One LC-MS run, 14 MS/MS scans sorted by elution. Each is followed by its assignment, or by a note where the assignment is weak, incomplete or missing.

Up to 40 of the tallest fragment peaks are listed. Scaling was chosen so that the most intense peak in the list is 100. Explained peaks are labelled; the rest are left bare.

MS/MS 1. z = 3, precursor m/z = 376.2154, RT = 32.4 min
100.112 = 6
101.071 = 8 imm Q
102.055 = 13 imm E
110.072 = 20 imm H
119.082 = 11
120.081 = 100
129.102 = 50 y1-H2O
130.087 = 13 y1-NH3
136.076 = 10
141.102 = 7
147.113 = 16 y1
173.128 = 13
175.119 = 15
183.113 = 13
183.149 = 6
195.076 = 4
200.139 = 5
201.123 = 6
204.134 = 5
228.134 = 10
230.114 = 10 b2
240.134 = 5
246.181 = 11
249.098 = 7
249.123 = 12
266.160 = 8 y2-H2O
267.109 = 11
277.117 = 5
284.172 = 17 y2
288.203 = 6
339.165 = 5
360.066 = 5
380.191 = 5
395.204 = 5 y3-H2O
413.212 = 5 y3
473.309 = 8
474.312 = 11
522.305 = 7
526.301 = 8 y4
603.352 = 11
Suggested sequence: TQVSAIIEHK via the M+1 peak, probability 99%
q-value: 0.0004 | Neutral mass: 1125.624 Da (M+1 peak)

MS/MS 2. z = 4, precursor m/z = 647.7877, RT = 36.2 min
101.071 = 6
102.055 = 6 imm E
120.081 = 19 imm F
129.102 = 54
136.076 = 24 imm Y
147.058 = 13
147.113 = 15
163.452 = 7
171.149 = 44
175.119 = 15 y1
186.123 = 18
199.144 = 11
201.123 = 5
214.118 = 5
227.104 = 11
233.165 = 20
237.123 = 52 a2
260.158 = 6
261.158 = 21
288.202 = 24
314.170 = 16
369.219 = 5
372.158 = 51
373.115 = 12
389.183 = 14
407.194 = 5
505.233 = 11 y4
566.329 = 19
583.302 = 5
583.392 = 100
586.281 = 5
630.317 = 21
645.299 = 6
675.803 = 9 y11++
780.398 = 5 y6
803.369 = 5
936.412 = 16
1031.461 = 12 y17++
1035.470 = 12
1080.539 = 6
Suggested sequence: TYC[+71.0371]SEPEKVEPDNEDFKESNR via the M+1 peak, probability 75%
Neutral mass: 2587.122 Da (M+1 peak)

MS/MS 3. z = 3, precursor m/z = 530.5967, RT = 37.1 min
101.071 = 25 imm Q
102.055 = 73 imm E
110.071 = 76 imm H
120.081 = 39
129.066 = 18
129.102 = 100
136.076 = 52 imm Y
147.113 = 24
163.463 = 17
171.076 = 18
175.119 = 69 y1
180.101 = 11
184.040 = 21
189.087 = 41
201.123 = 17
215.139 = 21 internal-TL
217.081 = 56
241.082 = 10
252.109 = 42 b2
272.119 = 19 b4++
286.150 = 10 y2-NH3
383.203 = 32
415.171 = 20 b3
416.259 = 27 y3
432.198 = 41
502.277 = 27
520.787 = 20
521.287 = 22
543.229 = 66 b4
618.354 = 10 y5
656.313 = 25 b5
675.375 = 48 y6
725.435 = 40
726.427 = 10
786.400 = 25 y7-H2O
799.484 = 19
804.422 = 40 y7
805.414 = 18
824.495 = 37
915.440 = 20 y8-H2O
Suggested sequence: HNYQIEEGTTLQR via the M+1 peak, probability 99%
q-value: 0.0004 | Neutral mass: 1588.768 Da (M+1 peak)

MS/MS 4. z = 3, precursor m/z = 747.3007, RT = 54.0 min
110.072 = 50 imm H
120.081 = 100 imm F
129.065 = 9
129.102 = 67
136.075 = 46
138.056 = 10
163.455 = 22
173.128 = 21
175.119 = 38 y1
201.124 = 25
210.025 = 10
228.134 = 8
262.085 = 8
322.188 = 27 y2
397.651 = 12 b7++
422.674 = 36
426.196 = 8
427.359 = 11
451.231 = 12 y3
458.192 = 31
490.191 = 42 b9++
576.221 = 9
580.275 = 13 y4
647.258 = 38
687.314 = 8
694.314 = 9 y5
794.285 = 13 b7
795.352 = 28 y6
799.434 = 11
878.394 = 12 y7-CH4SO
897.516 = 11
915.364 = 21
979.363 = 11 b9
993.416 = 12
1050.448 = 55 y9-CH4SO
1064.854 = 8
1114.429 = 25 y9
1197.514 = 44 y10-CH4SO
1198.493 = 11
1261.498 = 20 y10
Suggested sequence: HGFSMAM(+31.99)NAFGDM(+15.99)TNEEFR, probability 55% or HGFSM(+31.99)AMNAFGDM(+15.99)TNEEFR, probability 35%
Neutral mass: 2238.880 Da

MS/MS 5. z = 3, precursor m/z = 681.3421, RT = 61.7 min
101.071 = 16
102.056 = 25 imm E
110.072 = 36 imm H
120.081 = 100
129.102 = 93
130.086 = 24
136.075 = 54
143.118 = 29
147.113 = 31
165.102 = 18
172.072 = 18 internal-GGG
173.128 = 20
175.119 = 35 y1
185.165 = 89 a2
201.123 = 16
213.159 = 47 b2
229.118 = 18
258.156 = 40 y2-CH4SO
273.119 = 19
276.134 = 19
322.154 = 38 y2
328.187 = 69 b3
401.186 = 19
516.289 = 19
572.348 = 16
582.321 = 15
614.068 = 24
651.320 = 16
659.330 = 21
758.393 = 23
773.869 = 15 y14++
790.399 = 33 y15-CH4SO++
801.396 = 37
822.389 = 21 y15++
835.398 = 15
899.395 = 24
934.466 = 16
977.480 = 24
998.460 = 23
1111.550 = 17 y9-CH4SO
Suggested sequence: VLDAPGGGSLLVM(+15.99)EHLDM(+15.99)R, probability 40%
Neutral mass: 2041.004 Da

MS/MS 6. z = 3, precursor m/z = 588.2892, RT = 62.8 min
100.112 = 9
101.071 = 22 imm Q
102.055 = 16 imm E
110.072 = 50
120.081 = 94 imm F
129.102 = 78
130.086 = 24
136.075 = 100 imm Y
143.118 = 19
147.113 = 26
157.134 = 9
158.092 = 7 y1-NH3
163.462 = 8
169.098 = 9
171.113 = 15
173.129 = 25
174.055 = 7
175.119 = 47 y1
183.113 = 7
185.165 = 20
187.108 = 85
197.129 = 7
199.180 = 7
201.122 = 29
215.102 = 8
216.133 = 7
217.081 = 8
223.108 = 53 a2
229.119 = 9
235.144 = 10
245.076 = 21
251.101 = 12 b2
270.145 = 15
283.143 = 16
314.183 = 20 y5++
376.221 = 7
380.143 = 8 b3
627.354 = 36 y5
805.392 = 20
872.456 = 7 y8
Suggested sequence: SYEVYFTGTSPQNLR via the M+1 peak, probability 75%
Neutral mass: 1761.846 Da (M+1 peak)

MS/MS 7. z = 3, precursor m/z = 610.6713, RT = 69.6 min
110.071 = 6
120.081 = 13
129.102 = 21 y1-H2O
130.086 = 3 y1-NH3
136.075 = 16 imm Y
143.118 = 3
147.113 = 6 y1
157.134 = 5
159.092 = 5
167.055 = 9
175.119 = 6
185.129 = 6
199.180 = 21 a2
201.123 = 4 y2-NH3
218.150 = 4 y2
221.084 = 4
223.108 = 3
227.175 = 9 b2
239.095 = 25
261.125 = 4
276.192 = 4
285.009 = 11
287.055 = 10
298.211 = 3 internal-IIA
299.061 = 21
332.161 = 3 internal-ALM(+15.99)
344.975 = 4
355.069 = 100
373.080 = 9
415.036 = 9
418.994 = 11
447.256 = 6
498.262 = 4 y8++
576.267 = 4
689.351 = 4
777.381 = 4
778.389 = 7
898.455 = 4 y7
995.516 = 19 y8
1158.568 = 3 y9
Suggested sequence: LIIALM(+15.99)YPPYKYEAK via the M+1 peak, probability 90%
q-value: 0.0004 | Neutral mass: 1828.992 Da (M+1 peak)

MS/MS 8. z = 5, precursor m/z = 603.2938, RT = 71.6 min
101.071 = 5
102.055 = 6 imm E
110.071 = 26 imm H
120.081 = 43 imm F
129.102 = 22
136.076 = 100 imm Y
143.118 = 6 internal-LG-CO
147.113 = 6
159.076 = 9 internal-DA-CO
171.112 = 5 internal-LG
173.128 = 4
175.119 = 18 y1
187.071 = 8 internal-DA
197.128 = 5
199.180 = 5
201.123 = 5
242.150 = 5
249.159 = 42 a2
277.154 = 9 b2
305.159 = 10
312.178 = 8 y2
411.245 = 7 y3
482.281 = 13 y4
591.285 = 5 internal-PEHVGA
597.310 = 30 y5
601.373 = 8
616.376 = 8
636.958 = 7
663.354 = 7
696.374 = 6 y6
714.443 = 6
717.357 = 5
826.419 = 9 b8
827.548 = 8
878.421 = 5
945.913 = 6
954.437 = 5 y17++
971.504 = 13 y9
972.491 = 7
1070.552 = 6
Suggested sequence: YIANLGHGLYPDM(+15.99)DPEHVGAFVDAVHR via the M+3 peak, probability 85%
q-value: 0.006 | Neutral mass: 3011.433 Da (M+3 peak)

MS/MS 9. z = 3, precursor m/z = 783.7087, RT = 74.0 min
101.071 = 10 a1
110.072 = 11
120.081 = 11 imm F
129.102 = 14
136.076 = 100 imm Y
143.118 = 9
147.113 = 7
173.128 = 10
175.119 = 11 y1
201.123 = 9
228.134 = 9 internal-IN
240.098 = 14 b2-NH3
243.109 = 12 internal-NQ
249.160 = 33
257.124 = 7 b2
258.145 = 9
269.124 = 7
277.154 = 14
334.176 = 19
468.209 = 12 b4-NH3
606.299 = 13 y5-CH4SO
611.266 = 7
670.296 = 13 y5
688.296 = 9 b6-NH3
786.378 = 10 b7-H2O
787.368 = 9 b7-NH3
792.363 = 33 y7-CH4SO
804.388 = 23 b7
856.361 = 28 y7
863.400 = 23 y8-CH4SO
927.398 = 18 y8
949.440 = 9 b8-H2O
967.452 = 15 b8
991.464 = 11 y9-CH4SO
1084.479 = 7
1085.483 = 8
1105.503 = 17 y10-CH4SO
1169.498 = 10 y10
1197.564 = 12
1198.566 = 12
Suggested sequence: QQLDYGVYVINQAGESM(+15.99)FNR via the M+1 peak, probability 90%
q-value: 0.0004 | Neutral mass: 2348.104 Da (M+1 peak)

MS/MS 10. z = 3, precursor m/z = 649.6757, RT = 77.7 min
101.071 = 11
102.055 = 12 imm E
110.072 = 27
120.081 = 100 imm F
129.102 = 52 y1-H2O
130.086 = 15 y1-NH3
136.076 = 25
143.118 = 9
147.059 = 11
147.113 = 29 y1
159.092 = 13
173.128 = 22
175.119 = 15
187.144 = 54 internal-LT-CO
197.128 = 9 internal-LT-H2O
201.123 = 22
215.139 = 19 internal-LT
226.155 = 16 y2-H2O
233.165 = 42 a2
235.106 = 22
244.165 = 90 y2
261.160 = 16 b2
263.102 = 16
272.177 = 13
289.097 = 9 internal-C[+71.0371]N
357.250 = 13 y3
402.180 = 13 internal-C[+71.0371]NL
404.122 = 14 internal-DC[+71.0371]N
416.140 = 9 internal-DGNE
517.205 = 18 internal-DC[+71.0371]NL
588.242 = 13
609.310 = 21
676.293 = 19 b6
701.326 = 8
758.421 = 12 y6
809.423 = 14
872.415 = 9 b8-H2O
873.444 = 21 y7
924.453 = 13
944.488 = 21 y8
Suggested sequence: FLDGNELTLADC[+71.0371]NLLPK, probability 90%
Neutral mass: 1946.005 Da

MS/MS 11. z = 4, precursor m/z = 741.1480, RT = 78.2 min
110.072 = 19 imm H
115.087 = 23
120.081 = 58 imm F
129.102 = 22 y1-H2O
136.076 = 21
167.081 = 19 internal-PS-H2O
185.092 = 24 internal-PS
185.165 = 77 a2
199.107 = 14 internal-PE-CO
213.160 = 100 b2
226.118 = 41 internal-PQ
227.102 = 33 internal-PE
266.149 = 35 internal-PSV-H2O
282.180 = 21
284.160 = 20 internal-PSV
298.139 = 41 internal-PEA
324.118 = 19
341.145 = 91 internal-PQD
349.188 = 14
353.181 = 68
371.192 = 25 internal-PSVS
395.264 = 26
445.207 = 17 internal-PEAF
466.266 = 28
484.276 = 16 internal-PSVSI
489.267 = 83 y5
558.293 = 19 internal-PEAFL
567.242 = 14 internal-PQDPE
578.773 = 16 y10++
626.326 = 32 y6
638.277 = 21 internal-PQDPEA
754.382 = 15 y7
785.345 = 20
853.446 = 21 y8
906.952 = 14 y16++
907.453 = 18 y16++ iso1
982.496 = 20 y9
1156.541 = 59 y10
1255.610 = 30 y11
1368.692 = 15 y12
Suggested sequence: VLLPSVSIPQDPEAFLVC[+71.0371]EVQHPSGTK, probability 90%
Neutral mass: 2960.563 Da

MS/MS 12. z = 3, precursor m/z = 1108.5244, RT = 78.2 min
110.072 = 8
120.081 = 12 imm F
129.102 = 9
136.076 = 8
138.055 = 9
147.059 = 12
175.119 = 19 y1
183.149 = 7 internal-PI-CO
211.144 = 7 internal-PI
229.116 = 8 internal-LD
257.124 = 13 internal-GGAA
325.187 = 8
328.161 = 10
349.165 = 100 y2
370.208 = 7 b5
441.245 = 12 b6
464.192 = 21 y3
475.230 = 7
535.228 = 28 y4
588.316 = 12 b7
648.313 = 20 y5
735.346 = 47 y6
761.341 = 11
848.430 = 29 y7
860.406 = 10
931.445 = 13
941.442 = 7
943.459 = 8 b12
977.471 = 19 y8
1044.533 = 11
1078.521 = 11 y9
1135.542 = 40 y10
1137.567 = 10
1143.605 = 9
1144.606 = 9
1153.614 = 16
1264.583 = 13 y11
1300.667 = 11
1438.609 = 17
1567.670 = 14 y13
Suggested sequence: ALGGAAFGPGSGPIM[+15.9949]LDEVEC[+71.0371]EGTELSLADC[+71.0371]R, probability 75% or ALGGAAFGP[+15.9949]GSGPIMLDEVEC[+71.0371]EGTELSLADC[+71.0371]R, probability 15%
Neutral mass: 3322.551 Da

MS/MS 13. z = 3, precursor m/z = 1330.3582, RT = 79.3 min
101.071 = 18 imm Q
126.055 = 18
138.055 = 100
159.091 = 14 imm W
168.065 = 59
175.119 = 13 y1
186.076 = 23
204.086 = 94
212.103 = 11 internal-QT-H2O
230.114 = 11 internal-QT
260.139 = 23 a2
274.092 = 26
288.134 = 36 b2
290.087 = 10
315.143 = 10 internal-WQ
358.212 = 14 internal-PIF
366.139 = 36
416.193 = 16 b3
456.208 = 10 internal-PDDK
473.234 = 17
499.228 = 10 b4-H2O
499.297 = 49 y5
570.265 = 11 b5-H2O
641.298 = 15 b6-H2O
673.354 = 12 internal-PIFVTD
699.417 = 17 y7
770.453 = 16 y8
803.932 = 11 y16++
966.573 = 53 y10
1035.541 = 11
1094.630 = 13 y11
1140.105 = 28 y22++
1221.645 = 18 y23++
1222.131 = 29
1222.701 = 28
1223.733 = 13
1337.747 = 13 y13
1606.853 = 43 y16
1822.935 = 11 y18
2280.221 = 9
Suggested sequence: TWQTAATSLSASNLIYPIFVTDGPDDKQPVASLPGVAR via the M+2 peak, probability 80% or TWQTAATSLSASN(+0.98)LIYPIFVTDGPDDKQPVASLPGVAR via the M+1 peak, probability 10%
Neutral mass: 3988.053 Da (M+2 peak)

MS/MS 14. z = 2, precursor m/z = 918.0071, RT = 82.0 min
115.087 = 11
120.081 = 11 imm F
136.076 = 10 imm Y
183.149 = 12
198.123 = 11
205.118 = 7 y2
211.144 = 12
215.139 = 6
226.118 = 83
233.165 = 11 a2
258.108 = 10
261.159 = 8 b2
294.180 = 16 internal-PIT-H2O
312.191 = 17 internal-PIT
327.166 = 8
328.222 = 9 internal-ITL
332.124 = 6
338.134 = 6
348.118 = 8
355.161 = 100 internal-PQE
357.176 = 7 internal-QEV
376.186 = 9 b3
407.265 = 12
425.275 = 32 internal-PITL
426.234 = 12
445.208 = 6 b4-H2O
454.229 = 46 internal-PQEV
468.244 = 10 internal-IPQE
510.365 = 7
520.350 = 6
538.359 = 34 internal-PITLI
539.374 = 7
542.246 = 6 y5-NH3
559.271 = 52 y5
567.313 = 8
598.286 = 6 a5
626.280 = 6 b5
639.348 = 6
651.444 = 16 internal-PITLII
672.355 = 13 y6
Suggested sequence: LFDSYPITLIIPQEVS, probability 80%
Neutral mass: 1834.000 Da

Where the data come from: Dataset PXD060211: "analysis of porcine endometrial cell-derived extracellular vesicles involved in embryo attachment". The analysed material came from Sus scrofa domesticus. Sample conditions: strain: primary endometrial cells; material: extracellular vesicles from cell culture medium; medium: DMEM without fetal bovine serum. Digestion: trypsin. Instrument | Q Exactive.